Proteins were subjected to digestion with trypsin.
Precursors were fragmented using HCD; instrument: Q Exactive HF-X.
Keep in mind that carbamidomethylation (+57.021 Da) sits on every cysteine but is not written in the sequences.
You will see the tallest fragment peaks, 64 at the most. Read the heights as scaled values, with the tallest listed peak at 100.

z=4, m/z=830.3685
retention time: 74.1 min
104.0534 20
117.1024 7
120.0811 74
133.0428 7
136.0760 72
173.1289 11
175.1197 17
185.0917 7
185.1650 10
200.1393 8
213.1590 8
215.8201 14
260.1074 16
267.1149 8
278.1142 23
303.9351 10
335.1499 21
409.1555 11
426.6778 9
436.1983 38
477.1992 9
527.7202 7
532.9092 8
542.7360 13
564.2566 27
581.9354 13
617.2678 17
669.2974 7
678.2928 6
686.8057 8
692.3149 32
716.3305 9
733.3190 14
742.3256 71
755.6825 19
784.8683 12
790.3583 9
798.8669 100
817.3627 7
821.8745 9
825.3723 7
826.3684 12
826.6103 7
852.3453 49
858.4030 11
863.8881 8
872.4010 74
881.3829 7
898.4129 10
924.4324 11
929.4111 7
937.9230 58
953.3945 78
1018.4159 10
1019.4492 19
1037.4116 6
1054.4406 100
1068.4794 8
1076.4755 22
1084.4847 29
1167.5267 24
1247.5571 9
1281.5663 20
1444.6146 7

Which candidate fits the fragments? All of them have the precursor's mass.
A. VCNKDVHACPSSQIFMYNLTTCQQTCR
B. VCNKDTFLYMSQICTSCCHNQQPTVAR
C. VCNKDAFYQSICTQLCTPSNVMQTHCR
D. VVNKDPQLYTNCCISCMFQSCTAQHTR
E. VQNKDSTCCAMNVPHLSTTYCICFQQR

A: VCNKDVHACPSSQIFMYNLTTCQQTCR. Matched b and y ions: 29 for A, 3 for B, 4 for C, 2 for D and 2 for E.

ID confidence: 99%
Annotated peaks:
175.1197	y1
335.1499	y2
436.1983	y3
564.2566	y4
692.3149	y5
852.3453	y6
426.6778	y6²⁺
953.3945	y7
477.1992	y7²⁺
1054.4406	y8
527.7202	y8²⁺
1167.5267	y9
1281.5663	y10
1444.6146	y11
260.1074	b2
617.2678	b5
716.3305	b6
924.4324	b8
542.7360	b9²⁺
678.2928	b12²⁺
742.3256	b13²⁺
798.8669	b14²⁺
532.9092	b14³⁺
872.4010	b15²⁺
581.9354	b15³⁺
937.9230	b16²⁺
1019.4492	b17²⁺
1076.4755	b18²⁺
755.6825	b19³⁺
1037.4116	y8-NH3
669.2974	b12-H2O²⁺
733.3190	b13-H2O²⁺
790.3583	b14-NH3²⁺
863.8881	b15-NH3²⁺
929.4111	b16-NH3²⁺
185.0917	internal PS
278.1142	internal YN
409.1555	internal MYN
104.0534	imm M
120.0811	imm F
133.0428	imm C(cam)
136.0760	imm Y